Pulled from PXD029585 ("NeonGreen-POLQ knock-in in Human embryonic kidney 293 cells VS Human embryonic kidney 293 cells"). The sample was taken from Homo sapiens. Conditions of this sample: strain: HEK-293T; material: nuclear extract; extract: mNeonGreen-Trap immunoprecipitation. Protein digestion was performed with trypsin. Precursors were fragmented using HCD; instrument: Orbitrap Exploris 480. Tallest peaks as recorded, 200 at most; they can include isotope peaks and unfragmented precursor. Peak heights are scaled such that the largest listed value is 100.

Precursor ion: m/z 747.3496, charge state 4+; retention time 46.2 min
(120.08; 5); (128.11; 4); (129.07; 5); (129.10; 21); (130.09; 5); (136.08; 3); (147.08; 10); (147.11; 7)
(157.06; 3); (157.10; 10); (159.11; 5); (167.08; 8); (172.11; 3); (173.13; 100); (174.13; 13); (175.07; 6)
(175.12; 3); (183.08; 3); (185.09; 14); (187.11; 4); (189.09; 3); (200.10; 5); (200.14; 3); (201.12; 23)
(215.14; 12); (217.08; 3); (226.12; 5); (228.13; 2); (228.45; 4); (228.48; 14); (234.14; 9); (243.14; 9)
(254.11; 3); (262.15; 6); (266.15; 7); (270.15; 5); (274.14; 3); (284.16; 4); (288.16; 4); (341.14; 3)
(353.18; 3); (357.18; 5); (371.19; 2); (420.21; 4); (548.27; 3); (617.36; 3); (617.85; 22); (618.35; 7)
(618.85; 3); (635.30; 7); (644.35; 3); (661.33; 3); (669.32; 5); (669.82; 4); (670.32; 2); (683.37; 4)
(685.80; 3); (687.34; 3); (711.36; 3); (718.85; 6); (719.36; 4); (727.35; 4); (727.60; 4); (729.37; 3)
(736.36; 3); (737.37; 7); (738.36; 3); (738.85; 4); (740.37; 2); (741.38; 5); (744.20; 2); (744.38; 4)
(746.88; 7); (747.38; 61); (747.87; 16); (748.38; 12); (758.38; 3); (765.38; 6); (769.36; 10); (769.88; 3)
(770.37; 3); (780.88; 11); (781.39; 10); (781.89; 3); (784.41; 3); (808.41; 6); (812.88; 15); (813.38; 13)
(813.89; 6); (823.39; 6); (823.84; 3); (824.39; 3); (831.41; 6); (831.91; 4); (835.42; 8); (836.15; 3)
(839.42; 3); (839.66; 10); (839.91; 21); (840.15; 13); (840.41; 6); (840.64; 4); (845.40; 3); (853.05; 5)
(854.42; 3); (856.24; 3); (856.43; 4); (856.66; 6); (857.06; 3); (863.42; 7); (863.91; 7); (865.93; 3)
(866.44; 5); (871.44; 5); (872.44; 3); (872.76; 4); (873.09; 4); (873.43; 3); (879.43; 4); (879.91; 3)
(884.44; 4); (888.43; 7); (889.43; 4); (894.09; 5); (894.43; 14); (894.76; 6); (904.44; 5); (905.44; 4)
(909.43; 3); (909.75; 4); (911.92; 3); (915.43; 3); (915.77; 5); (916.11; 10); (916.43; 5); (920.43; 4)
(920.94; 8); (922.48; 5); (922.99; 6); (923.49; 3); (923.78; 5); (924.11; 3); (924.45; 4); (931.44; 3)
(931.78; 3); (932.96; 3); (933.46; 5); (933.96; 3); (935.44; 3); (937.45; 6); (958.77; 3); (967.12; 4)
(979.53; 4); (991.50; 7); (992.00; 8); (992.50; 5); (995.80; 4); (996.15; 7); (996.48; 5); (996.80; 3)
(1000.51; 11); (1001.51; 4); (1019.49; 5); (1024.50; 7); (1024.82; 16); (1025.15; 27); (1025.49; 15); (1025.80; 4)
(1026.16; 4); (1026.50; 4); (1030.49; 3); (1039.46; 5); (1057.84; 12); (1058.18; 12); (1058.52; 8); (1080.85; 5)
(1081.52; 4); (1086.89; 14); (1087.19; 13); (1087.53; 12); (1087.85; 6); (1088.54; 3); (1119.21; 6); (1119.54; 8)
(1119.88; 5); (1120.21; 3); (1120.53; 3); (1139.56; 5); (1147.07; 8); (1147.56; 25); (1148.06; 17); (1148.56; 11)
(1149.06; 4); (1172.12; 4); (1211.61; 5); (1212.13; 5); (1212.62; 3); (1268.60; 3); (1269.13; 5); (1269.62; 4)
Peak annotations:
| m/z | ion |
|---|---|
| 175.12 | y1 +R |
| 262.15 | y2 +S |
| 669.32 | y11^2 |
| 718.85 | y12^2 +V |
| 769.36 | y13^2 +T |
| 812.88 | y14^2 +S |
| 863.42 | y15^2 +T |
| 920.43 | y16^2 +N |
| 915.43 | y24^3 |
| 243.14 | b2 +LE |
| 357.18 | b3 +N |
| 1000.51 | b9 |
| 1147.56 | b10 +M[+15.9949] |
| 736.36 | b20^3 |
| 845.40 | y7-64 |
| 1001.51 | y8-64 |
| 737.37 | y13-64^2 |
| 831.41 | y15-64^2 |
| 911.92 | y16-17^2 |
| 1030.49 | b19-18^2 |
| 215.14 | a2 |
| 1119.54 | a10 |
| 669.82 | y11^2 isotope |
| 670.32 | y11^2 2nd isotope |
| 813.38 | y14^2 isotope |
| 831.91 | y15-64^2 isotope |
| 863.91 | y15^2 isotope |
| 915.77 | y24^3 isotope |
| 916.11 | y24^3 2nd isotope |
| 920.94 | y16^2 isotope |
| 1148.56 | b10 isotope |
What it could be:
* LENARLSSEM[+15.9949]NTSTVNSAREELM[+15.9949]ESR - strong
Formula: C117H200N38O49S2; Precursor error: -2.5 ppm; Intensity explained: 16%; From protein: Lamin-B1 (LMNB1, P20700); Protein positions: 272-297; Residues whose order the peaks leave open: L1-E2, A4-E9, N16-E20, E21-E24
Apparently also in the isolation window: SISSPSVSSETMDKPVDLSTRKEIDTDSTSQGESK (5+), giving y1 147.11, b2 201.12, y2 234.14, b3 288.16, y4 420.21, y5 548.27, y6 635.30, y8 823.39, y10 1039.46